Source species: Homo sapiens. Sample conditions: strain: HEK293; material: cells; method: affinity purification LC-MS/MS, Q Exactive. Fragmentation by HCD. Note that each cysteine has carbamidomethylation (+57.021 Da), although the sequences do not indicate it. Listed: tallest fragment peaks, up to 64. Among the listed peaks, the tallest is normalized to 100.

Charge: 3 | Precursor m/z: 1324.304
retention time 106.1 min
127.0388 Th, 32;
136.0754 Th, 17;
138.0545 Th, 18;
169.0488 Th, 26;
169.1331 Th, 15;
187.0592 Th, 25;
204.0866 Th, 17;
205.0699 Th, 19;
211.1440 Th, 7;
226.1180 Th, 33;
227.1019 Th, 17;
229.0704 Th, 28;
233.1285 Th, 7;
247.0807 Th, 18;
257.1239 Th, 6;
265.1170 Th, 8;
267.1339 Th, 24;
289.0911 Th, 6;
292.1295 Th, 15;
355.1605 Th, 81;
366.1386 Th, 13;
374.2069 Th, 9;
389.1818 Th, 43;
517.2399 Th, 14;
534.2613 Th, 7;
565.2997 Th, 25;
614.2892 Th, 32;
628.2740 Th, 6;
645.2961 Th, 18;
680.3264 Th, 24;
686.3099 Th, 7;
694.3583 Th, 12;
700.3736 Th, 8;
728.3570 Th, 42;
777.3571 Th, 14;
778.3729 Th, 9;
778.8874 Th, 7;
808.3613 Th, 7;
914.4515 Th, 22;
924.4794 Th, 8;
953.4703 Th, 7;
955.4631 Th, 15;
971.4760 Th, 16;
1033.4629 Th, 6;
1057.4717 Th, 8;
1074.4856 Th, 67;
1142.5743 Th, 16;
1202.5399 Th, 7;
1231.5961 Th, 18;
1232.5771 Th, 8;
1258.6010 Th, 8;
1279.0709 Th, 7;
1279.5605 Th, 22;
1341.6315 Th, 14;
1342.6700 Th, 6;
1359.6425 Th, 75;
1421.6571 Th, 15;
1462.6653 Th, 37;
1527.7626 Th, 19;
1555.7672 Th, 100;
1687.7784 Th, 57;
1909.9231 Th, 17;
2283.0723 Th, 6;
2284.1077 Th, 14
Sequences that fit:
* IGRFGYGYGPYQPVPEQPLYPQPYQPQYQQYTF picked at isotope +1 - 0.90
Elemental formula: C191H257N43O51
Calculated monoisotopic mass: 3968.8839 Da
Intensity explained: 71%
Protein match: Statherin (STATH, P02808)
Protein's organism: Homo sapiens
Measured neutral mass: 3969.890 Da (M+1 peak)
Order not fixed by the main ion series: I1-Y6, G7-Y8, P10-Y11, P13-V14, P15-Q17, P18-Y20, P21-Q22, P23-Y24, P26-Y28, Q29-Y31, T32-F33
Identified fragments:
- 267.1339: y2+
- 686.3099: y5+
- 1074.4856: y8+
- 1202.5399: y9+
- 1462.6653: y11+
- 1687.7784: y13+
- 694.3583: b6+
- 914.4515: b8+
- 971.4760: b9+
- 1231.5961: b11+
- 1359.6425: b12+
- 680.3264: b12++
- 1555.7672: b14+
- 1909.9231: b17+
- 955.4631: b17++
- 1057.4717: y8-NH3+
- 953.4703: b9-H2O+
- 1341.6315: b12-H2O+
- 1527.7626: a14+
- 211.1440: internal PL
- 226.1180: internal QP
- 227.1019: internal PE
- 257.1239: internal QQ
- 265.1170: internal YT
- 292.1295: internal YQ
- 355.1605: internal PEQ
- 374.2069: internal PLY
- 389.1818: internal PYQ
- 517.2399: internal QPYQ
- 565.2997: internal PEQPL
- 614.2892: internal PQPYQ
- 645.2961: internal PQYQQ
- 728.3570: internal PEQPLY
- 777.3571: internal PYQPQY
- 808.3613: internal PQYQQY
- 136.0754: imm. Y